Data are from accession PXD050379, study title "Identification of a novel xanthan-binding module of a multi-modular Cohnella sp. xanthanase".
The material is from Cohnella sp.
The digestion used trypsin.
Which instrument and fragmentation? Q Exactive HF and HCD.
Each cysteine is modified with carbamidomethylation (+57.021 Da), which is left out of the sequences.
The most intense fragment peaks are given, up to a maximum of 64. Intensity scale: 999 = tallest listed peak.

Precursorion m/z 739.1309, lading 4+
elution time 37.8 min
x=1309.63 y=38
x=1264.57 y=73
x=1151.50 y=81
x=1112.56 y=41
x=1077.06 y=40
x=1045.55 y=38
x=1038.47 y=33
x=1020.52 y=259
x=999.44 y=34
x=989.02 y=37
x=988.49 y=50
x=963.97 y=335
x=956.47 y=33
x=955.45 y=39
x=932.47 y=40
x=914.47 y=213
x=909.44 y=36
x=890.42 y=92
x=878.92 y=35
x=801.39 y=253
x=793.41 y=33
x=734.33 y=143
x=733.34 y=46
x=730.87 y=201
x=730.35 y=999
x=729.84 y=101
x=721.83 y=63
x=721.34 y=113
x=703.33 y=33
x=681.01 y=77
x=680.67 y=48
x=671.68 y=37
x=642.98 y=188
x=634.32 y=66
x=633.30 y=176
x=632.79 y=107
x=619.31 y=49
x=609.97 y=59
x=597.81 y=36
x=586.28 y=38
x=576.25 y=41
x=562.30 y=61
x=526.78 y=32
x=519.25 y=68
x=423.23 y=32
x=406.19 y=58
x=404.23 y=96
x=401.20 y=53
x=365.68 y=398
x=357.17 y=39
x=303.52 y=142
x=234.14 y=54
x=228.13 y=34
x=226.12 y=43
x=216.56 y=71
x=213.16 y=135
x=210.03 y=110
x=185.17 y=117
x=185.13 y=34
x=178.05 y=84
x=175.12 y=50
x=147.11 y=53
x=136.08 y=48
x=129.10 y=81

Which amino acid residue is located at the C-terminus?
Arginine [R].

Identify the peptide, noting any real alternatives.
NKAQTHLTSAAADM[Oxidation]KGDVAILAPNDGTAR
Reliability: confident

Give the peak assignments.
{"175.12": "y1", "185.13": "internal AI", "226.12": "b2-NH3", "357.17": "y7-NH3++", "365.68": "y7++", "401.20": "y8++", "404.23": "y4", "519.25": "y5", "526.78": "b10++", "562.30": "b11++", "586.28": "b17+++", "597.81": "b12++", "619.31": "b18+++", "633.30": "y6", "642.98": "b19+++", "680.67": "b20+++", "681.01": "b20+++ isotope", "730.35": "y7", "801.39": "y8", "878.92": "b17++", "914.47": "y9", "955.45": "b19-NH3++", "963.97": "b19++", "1020.52": "b20++", "1077.06": "b21++", "1112.56": "b22++", "1309.63": "b13"}

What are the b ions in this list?
b10, b11, b12, b13, b17, b18, b19, b20, b21 and b22.